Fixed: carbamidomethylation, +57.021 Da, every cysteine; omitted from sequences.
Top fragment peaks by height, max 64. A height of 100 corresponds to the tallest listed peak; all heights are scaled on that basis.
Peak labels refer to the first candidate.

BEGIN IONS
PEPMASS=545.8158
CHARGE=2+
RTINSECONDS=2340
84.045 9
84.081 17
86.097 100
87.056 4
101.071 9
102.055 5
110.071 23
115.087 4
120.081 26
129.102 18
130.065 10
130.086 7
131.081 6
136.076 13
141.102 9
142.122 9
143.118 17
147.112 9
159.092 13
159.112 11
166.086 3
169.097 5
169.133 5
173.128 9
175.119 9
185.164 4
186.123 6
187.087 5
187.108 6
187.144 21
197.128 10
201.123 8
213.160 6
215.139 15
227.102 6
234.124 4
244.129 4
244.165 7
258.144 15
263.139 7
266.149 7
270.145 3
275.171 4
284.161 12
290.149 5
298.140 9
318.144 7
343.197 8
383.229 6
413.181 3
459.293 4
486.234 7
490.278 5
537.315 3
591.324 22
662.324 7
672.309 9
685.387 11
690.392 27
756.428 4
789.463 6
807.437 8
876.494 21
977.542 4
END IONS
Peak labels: 86.097 [immonium L/I]; 690.392 [y6]; 120.081 [immonium F]; 591.324 [y5]; 187.144 [a2]; 876.494 [y8]; 215.139 [b2]; 284.161 [b3-H2O]; 159.112 [int. SV-CO]; 197.128 [b2-H2O]; 173.128 [int. VT-CO]; 201.123 [int. VT]; 263.139 [y2]; 187.108 [int. SV]; 789.463 [y7]; 383.229 [b4-H2O]; 490.278 [y4]; 169.097 [int. SV-H2O]; 977.542 [y9]; 166.086 [y1]
Suggested sequence: LTSVVTARPF [99%]
Molecular formula: C50H83N13O14
Error: -1.1 ppm
Intensity explained: 48%
Observed mass: 1089.617 Da
Termini: one end was not made by the enzyme
Order not shown by the fragments: A7-R8

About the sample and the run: Sample conditions: material: lung. Digested with trypsin. Note that fragmentation was by HCD.